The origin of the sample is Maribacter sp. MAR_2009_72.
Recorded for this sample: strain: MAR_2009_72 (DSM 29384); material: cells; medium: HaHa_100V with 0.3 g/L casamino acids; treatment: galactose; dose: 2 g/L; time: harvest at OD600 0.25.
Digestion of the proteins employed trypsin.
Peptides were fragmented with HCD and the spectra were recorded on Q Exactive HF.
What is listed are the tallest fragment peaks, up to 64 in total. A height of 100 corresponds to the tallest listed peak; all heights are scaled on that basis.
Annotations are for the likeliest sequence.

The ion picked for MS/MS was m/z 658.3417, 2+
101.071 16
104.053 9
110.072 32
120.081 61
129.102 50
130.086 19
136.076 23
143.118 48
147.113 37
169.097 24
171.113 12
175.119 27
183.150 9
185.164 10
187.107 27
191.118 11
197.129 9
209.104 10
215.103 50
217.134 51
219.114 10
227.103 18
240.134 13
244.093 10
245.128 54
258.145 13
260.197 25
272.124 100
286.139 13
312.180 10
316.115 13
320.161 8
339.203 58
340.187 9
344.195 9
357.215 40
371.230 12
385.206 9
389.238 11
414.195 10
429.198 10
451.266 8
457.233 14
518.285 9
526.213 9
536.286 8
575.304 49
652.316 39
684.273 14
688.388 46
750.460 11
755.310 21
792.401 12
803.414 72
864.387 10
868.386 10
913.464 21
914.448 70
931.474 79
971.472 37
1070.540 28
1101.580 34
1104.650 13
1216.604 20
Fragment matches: 147.113: y1 +K | 260.197: y2 +I | 389.238: y3 +E | 518.285: y4 +E | 575.304: y5 +G | 688.388: y6 +L | 803.414: y7 +D | 931.474: y8 +Q | 1101.580: y10 +GI | 1216.604: y11 +D | 215.103: b2 +VD | 272.124: b3 +G | 385.206: b4 +I | 129.102: y1-H2O | 130.086: y1-NH3 | 371.230: y3-H2O | 913.464: y8-H2O | 914.448: y8-NH3 | 457.233: y8-H2O++ | 187.107: a2 | 357.215: a4 | 143.118: int. GI-CO | 171.113: int. GI | 244.093: int. QD | 286.139: int. DGI | 316.115: int. GEE | 429.198: int. LGEE | 101.071: Imm-Q
Sequences that fit:
1. VDGIQDLGEEIK 0.99
Mods: none; Molecular formula: C56H94N14O22; Precursor mass error: +1.6 ppm; Matched intensity: 56%; Cleavages seen: 11 of 11; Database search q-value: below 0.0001; Precursor neutral mass: 1314.669 Da